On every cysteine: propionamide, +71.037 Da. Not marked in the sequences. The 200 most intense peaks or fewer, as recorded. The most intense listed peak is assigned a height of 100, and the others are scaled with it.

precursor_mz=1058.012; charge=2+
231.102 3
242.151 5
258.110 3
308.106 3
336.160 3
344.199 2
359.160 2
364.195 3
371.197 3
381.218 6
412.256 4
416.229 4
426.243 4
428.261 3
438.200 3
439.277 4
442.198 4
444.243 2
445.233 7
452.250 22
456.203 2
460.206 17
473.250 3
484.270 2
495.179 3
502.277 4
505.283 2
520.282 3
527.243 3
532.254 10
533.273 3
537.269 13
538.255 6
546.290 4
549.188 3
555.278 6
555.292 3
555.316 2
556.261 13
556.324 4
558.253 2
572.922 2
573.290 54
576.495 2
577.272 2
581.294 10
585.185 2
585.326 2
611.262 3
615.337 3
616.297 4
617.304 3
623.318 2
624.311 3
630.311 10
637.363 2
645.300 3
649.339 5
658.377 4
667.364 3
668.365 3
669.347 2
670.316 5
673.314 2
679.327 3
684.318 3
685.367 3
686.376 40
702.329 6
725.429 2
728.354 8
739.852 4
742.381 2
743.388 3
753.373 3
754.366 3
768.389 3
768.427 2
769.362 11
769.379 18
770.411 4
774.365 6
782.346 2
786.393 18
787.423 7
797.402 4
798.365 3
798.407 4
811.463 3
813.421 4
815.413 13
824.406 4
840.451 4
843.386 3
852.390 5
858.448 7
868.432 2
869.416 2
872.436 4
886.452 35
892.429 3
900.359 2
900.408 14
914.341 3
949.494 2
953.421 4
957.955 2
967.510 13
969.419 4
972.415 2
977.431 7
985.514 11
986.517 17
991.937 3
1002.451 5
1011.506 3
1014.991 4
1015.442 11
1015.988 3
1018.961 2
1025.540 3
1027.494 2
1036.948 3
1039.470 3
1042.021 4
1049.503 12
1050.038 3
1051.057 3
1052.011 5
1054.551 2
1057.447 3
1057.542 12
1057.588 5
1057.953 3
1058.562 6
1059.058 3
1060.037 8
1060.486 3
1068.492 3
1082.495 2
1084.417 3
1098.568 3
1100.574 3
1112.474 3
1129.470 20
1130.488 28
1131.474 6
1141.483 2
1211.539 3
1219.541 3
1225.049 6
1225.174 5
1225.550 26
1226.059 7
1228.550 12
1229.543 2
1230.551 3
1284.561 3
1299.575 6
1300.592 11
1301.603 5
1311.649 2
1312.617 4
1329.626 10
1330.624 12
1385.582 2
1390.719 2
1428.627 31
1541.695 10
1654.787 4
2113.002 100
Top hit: QLSATEGVPQVYYFGPCGK, 0.90
PTMs: only the fixed ones | Matched intensity: 10% | Stretches of unproven order: Q1-L2, S3-E6, G7-V8, P9-Q10, V11-Y13, G15-K19
Peak annotations: 242.151 b2+; 532.254 y5+; 630.311 b6+; 670.316 b7-NH3+; 679.327 y6+; 768.389 b8-H2O+; 769.379 b8-NH3+; 786.393 b8+; 1011.506 b10+; 1049.503 parent-NH3++; 1312.617 y11-NH3+; 1329.626 y11+; 1330.624 y11+ iso1

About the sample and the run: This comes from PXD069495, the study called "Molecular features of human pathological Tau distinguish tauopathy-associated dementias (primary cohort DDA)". Sample origin: Homo sapiens. Experimental condition: material: cerebral cortex; clinical group: chronic traumatic encephalopathy; extract: sarkosyl-insoluble fraction. The proteins were cleaved with trypsin. Which instrument? timsTOF Pro.